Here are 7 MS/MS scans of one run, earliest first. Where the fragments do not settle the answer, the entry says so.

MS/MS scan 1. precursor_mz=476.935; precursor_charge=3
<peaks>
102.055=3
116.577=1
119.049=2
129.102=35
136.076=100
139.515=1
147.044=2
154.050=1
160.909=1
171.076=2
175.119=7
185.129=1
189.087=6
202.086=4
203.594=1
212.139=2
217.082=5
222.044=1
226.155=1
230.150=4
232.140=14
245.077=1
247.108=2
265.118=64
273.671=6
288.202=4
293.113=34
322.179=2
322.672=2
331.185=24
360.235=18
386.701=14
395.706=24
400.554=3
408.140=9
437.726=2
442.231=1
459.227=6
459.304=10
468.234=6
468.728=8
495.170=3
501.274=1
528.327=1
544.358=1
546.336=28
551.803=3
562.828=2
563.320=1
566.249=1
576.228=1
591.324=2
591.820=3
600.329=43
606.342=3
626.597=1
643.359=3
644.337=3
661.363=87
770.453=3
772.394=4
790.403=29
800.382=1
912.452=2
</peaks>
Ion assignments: {"600.329": "y10^2+", "175.119": "y1", "288.202": "y2", "230.150": "b2", "591.820": "y10-NH3^2+", "551.803": "y9^2+", "102.055": "immonium E", "400.554": "y10^3+", "591.324": "y10-H2O^2+", "212.139": "b2-H2O", "501.274": "y8^2+"}
Match: TKPTQNSVRELR
Confidence: 90%
Molecular formula: C59H105N21O20

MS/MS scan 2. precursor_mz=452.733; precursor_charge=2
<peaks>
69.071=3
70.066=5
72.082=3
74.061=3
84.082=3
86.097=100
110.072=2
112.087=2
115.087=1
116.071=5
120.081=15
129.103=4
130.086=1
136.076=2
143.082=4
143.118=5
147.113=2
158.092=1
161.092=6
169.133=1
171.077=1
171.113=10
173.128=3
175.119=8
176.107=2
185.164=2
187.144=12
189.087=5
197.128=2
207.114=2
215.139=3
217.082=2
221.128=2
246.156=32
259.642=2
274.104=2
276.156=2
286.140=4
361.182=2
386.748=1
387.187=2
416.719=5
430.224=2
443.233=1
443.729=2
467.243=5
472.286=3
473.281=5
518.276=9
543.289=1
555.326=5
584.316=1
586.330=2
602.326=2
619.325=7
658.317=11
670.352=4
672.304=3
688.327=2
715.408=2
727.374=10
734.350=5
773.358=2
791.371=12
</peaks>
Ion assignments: {"86.097": "immonium L/I", "791.371": "y7", "727.374": "y7-CH4SO", "171.113": "b2", "518.276": "y4", "175.119": "y1", "619.325": "y5", "70.066": "immonium P", "143.118": "a2", "189.087": "int DT-CO", "555.326": "y5-CH4SO", "734.350": "y6", "286.140": "b3", "670.352": "y6-CH4SO", "74.061": "immonium T", "72.082": "immonium V", "443.729": "p-H2O^2+", "112.087": "immonium R-NH3", "387.187": "b4", "217.082": "int DT", "773.358": "y7-H2O", "259.642": "y4^2+", "274.104": "int GDT", "158.092": "y1-NH3"}
Match: IGDTPM[+15.9949]VR
Confidence: 99%
Molecular formula: C37H65N11O13S

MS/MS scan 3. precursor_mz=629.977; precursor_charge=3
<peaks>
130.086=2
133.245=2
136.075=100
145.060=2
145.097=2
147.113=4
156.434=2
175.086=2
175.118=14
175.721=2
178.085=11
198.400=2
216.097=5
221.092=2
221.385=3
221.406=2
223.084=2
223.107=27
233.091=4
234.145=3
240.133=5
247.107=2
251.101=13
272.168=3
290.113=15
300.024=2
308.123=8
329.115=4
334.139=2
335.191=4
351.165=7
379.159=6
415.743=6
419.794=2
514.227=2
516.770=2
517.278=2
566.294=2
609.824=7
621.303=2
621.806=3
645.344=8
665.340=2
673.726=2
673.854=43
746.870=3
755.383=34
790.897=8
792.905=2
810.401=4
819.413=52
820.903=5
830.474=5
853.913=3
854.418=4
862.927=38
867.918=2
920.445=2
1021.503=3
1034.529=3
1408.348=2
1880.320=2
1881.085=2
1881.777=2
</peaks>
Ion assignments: {"136.075": "immonium Y", "819.413": "y15^2+", "673.854": "y12^2+", "862.927": "y16^2+", "755.383": "y13^2+", "223.107": "a2", "290.113": "b3-H2O", "175.118": "y1", "251.101": "b2", "790.897": "y14^2+", "308.123": "b3", "645.344": "y11^2+", "351.165": "a4", "609.824": "y10^2+", "415.743": "y6^2+", "379.159": "b4", "216.097": "int SGA", "830.474": "y6", "233.091": "b2-H2O", "854.418": "y16-NH3^2+", "810.401": "y15-H2O^2+", "746.870": "y13-NH3^2+", "853.913": "y16-H2O^2+", "145.060": "int SG", "516.770": "y8^2+", "221.092": "int YG", "665.340": "y12-NH3^2+"}
Match: YSGAYGASVSDEELKRR
Confidence: 99%
Molecular formula: C80H126N24O29

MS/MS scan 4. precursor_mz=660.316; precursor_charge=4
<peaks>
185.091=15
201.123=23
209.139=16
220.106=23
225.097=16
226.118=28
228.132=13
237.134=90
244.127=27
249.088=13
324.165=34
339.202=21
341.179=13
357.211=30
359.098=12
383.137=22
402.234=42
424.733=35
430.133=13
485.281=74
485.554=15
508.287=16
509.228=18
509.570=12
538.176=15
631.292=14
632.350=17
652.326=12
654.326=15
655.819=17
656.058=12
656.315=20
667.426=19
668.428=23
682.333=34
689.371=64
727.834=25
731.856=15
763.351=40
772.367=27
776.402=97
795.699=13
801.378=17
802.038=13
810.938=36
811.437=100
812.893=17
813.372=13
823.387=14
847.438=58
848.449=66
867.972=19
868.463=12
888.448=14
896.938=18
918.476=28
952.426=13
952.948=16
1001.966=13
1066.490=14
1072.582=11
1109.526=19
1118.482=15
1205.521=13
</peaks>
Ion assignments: {"237.134": "b2", "424.733": "y7^2+", "324.165": "b3", "772.367": "y21^3+", "656.315": "p-NH3^4+ iso1", "1109.526": "y20^2+", "655.819": "p-H2O^4+", "801.378": "y22^3+", "209.139": "a2", "508.287": "y4", "341.179": "int PDK", "228.132": "int GAV", "656.058": "p-NH3^4+", "1072.582": "y9-H2O"}
Match: VHSPSGAVEECHVSELEPDKYAVR
Confidence: 90%
Molecular formula: C113H176N32O39S

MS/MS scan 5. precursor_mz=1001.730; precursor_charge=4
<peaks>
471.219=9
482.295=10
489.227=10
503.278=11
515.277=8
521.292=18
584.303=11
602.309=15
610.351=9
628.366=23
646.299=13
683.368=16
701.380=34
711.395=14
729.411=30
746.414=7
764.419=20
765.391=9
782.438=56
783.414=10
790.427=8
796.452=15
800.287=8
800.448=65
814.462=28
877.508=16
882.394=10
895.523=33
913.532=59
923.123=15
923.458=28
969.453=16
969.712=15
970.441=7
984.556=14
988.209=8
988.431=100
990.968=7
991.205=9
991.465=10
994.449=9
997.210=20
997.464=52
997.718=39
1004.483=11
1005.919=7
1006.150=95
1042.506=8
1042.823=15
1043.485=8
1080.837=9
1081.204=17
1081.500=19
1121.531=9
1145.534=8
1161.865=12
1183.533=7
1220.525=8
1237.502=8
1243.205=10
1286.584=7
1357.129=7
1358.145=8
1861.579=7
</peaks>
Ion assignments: {"988.431": "b9", "1006.150": "y28^3+", "997.464": "p-NH3^4+", "997.718": "p-NH3^4+ iso1", "923.458": "b26^3+ iso1", "997.210": "p-H2O^4+", "521.292": "y5", "969.453": "b18-H2O^2+", "923.123": "b26^3+", "646.299": "b11^2+", "1161.865": "b32^3+", "503.278": "y5-H2O", "882.394": "y16^2+", "1080.837": "b30^3+", "994.449": "y9", "1042.506": "b29^3+", "1237.502": "y11", "1357.129": "y26^2+", "970.441": "b9-H2O", "1286.584": "b36^3+"}
Match: EGNRDTSLDFRPVVSPANGVEGVRVDQDDDQDSSSLK
Confidence: 90%
Molecular formula: C164H263N51O66

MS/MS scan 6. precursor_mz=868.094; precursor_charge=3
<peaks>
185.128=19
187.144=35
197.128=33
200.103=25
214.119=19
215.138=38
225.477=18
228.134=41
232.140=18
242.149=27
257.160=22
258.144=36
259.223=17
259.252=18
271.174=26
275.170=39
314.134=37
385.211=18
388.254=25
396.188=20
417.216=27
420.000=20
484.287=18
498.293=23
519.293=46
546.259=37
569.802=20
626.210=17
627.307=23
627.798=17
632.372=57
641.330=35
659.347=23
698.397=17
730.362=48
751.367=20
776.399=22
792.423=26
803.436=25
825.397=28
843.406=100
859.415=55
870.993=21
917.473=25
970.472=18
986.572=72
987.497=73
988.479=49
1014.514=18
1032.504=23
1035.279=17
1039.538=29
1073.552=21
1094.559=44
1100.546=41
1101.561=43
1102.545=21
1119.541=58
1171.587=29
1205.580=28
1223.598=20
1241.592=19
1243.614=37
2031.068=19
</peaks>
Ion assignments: {"843.406": "b8", "1119.541": "y10", "632.372": "y5", "519.293": "y4", "275.170": "y2", "215.138": "b2", "314.134": "int DPT", "258.144": "y2-NH3", "641.330": "int PVVCLE", "187.144": "a2", "197.128": "b2-H2O", "1039.538": "b10", "825.397": "b8-H2O", "803.436": "y7", "917.473": "y8", "388.254": "y3", "1032.504": "y9", "257.160": "y2-H2O", "1223.598": "b12-H2O", "1241.592": "b12", "1014.514": "y9-H2O"}
Match: LTSDPTDIPVVCLESDNGNIMIQK
Confidence: 99%
Molecular formula: C110H184N28O40S2
Further peaks fit a co-eluting peptide: PSSLLGAAM[+15.9949]PASTSAAALQEALENAGR, charge 3, m/z 867.44; its peaks: y2 232.140, y4 417.216, b5 498.293, y5 546.259, y6 659.347

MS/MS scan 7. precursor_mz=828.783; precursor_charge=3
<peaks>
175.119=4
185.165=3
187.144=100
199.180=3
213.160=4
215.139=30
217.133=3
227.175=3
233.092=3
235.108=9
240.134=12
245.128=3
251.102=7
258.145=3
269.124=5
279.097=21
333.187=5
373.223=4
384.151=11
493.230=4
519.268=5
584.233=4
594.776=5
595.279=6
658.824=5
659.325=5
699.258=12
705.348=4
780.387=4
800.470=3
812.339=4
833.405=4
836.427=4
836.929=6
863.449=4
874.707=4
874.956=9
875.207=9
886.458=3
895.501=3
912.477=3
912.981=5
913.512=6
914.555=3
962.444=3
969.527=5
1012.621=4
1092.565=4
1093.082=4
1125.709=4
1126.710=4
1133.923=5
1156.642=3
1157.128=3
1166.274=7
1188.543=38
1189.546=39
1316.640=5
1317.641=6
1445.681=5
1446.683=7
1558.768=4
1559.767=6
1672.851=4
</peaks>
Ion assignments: {"1189.546": "y11", "1446.683": "y13", "595.279": "y11^2+", "1317.641": "y12", "836.929": "y15^2+", "1559.767": "y14", "659.325": "y12^2+", "1672.851": "y15", "780.387": "y14^2+", "705.348": "y7-H2O"}
Match: QLTALRELLEKTMHPSLATM[+15.9949]GK
Confidence: 50%
Close rivals: QLTALRELLEKTM[+15.9949]HPSLATMGK (prob. 10%)
Too few site-determining ions to place the modification firmly.

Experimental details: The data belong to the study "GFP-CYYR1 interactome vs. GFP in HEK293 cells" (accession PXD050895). The sample comes from Homo sapiens. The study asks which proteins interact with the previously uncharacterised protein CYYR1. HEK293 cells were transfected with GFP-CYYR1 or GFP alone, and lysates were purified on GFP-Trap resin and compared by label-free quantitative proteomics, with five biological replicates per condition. Sample details: strain: HEK293; material: cell lysate; extract: GFP-Trap affinity pull-down. Proteolysis was carried out with trypsin. Mass spectrometer: Q Exactive HF-X. Fragmentation method: HCD.